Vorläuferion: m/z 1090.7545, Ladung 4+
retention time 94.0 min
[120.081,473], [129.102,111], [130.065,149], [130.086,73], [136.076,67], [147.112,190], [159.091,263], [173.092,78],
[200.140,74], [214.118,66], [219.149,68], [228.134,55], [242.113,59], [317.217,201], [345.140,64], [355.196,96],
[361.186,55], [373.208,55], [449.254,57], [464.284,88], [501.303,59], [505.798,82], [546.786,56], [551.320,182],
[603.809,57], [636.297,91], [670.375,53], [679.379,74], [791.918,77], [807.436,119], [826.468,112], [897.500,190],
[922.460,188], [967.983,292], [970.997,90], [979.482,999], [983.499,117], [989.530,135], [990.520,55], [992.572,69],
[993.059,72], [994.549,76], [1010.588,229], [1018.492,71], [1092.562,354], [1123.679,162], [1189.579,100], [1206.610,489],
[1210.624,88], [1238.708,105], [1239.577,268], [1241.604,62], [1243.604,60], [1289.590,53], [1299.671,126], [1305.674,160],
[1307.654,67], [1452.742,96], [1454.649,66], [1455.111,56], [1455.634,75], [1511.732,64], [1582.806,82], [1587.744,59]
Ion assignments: 147.112 y1, 317.217 y3, 464.284 y4, 551.320 y5, 679.379 y6, 807.436 y7, 922.460 y8, 979.482 y9, 1092.562 y10, 546.786 y10^2, 1206.610 y11, 603.809 y11^2, 1305.674 y12, 1452.742 y13, 173.092 b2, 373.208 b4, 501.303 b5, 826.468 b8, 897.500 b9, 449.254 b9^2, 1010.588 b10, 505.798 b10^2, 1123.679 b11, 1238.708 b12, 670.375 b13^2, 791.918 b15^2, 129.102 y1-18, 130.086 y1-17, 1189.579 y11-17, 242.113 b3-18, 355.196 b4-18, 992.572 b10-18, 200.140 int. NL-28, 214.118 int. VN, 228.134 int. NL, 345.140 int. DTQ, 361.186 int. FVN, 120.081 immonium F, 159.091 immonium W
Candidates: {"TASIKPEVALLDTQDMENM[Oxidation]SDDDGWEFVNLGDQQSFGIK": "50%", "TASIKPEVALLDTQDM[Oxidation]ENMSDDDGWEFVNLGDQQSFGIK": "45%"}
Protein: Importin-5 (IPO5, O00410)
Position in protein: 633-671
Organism: Homo sapiens
Measured neutral mass: 4358.989 Da

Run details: organism=Homo sapiens. Conditions of this sample: extract: whole proteome; method: triplex SILAC (light/medium/heavy), basic reversed-phase fractionation, Q Exactive; silac mix: light lenalidomide 1 uM, medium lenalidomide 10 uM, heavy DMSO; fraction: 08. The enzyme used for digestion was trypsin. Frag. method: HCD.